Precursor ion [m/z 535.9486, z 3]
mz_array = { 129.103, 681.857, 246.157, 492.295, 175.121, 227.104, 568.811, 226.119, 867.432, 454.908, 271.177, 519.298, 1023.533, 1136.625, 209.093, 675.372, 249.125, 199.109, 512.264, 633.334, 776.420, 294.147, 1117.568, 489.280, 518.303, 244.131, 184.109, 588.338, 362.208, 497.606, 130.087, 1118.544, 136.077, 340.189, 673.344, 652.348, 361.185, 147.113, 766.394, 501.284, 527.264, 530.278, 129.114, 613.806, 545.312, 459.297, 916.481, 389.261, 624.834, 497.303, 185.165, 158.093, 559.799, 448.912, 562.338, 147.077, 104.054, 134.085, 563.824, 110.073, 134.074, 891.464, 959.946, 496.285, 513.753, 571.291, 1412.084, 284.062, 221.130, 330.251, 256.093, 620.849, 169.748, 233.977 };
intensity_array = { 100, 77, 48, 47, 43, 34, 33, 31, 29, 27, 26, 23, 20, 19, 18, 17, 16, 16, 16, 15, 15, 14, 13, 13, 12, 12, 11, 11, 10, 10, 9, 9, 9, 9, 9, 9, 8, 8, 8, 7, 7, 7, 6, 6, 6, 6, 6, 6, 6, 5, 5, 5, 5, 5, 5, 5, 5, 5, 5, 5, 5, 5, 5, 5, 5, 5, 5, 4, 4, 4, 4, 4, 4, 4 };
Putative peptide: DKPELGVTNYKDAR
Assignment confidence: 99%
Calculated mass: 1604.8158 Da | Error: +5.1 ppm | Source protein: CBS domain-containing protein (MMP1359, Q6LXJ1) | Location: 307-320
Ions assigned: 129.114: imm. R, 136.077: imm. Y, 158.093: y1-NH3, 175.121: y1, 226.119: b2-H2O, 227.104: b2-NH3, 244.131: b2, 246.157: y2, 340.189: int PEL, 361.185: y3, 454.908: y12^3, 489.280: y4, 497.606: y13^3, 512.264: y9^2, 530.278: prec-NH3^3, 559.799: y10-H2O^2, 568.811: y10^2, 633.334: y11^2, 652.348: y5, 673.344: y12-NH3^2, 681.857: y12^2, 766.394: y6, 867.432: y7, 1023.533: y9, 1117.568: b10, 1136.625: y10
Probable second peptide in the scan: KIATMQGTTSEVNVK (3+, m/z 536.29): 147.113: y1, 459.297: y4, 545.312: b5, 588.338: y5, 675.372: y6, 776.420: y7

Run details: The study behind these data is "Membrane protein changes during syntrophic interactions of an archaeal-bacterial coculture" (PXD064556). Species in the dataset: Nitratidesulfovibrio vulgaris str. Hildenborough and Methanococcus maripaludis S2. Conditions of this sample: material: whole cells; medium: CCMA medium, anaerobic, 37 °C; time: stationary phase. Protein cleavage by trypsin. Instrument and fragmentation method: Orbitrap Exploris 480, HCD.